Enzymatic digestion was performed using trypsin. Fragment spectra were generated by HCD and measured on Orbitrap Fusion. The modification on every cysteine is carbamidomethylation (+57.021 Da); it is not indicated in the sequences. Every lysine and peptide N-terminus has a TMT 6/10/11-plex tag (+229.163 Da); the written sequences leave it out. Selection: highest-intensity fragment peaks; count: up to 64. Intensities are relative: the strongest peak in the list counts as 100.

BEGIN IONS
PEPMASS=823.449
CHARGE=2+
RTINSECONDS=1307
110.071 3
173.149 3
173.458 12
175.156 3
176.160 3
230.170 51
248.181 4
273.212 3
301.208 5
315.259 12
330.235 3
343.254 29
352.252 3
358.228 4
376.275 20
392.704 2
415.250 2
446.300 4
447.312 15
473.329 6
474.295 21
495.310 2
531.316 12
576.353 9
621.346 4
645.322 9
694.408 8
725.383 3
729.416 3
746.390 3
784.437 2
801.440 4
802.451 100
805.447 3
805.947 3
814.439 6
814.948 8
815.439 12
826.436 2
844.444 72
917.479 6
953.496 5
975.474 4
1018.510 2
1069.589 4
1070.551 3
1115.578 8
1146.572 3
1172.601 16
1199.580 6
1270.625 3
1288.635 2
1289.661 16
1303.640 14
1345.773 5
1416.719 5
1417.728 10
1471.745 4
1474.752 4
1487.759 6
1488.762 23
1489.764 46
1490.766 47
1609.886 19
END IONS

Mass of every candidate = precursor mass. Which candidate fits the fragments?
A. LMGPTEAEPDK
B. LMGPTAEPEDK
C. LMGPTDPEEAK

LMGPTDPEEAK, labeled C. Count of matched b and y ions: 11 for A, 11 for B and 15 for C.

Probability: 99%
Peak labels: 376.275: y1, 447.312: y2, 576.353: y3, 802.451: y5, 917.479: y6, 1115.578: y8, 1172.601: y9, 1303.640: y10, 343.254: b1, 474.295: b2, 531.316: b3, 729.416: b5, 844.444: b6, 1199.580: b9, 1270.625: b10, 784.437: y5-H2O, 826.436: b6-H2O, 315.259: a1, 446.300: a2, 814.439: parent-H2O++, 230.170: tag ion, 814.948: parent-H2O++ M+1